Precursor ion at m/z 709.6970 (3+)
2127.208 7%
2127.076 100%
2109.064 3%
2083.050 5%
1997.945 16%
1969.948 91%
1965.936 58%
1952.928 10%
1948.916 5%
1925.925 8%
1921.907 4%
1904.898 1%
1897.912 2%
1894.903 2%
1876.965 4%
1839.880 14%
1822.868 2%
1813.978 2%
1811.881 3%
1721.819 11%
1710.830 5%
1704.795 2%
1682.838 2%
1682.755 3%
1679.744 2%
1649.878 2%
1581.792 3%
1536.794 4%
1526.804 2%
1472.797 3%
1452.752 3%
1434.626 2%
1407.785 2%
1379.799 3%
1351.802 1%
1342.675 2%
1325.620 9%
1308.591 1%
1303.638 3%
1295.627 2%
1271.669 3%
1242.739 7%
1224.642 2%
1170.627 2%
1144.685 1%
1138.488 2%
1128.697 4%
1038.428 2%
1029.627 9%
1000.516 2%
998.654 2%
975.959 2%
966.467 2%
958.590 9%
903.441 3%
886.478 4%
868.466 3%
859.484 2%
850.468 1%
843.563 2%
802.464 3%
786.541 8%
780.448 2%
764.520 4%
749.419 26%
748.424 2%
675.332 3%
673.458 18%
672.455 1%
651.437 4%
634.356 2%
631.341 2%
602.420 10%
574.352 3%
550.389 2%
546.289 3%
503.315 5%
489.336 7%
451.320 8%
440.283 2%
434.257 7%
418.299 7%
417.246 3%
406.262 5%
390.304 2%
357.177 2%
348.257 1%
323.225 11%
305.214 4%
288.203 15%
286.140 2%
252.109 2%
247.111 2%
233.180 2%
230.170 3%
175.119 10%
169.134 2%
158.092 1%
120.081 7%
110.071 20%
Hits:
1. [TMTpro]-TPAVEGLTEVEEEELR plus a sodium ion in place of a proton (+21.982 Da), site not determined, 90%
Protein match: Tumor protein D54 (Tpd52l2, Q6PCT3)
Residues: 35-50
Protein's organism: Rattus norvegicus
Neutral mass: 2126.069 Da
Peak identities:
y1-NH3+	158.092
y1+	175.119
y2+	288.203
cleaved tag	305.214
b1+	406.262
y3+	417.246
b2+	503.315
y4+	546.289
b3+	574.352
y5+	675.332
b5+	802.464
b6+	859.484
y7+	903.441
y9-NH3+	1138.488
b9+	1224.642
y11-NH3+	1308.591
y11+	1325.620
b11+	1452.752
b12+	1581.792
a13+	1682.838
y15-NH3+	1704.795
b13+	1710.830
y15+	1721.819
a14+	1811.881
b14+	1839.880
precursor+	2127.076

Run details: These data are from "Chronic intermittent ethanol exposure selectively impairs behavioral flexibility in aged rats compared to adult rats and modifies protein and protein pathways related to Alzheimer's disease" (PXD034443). The sample derives from Rattus norvegicus. Sample details: material: hippocampus; time: aged (70 weeks old at start); tmt mix: ethanol gavage and water gavage rats; fraction: 5. The digest was prepared with trypsin. For these measurements the instrument was Q Exactive HF.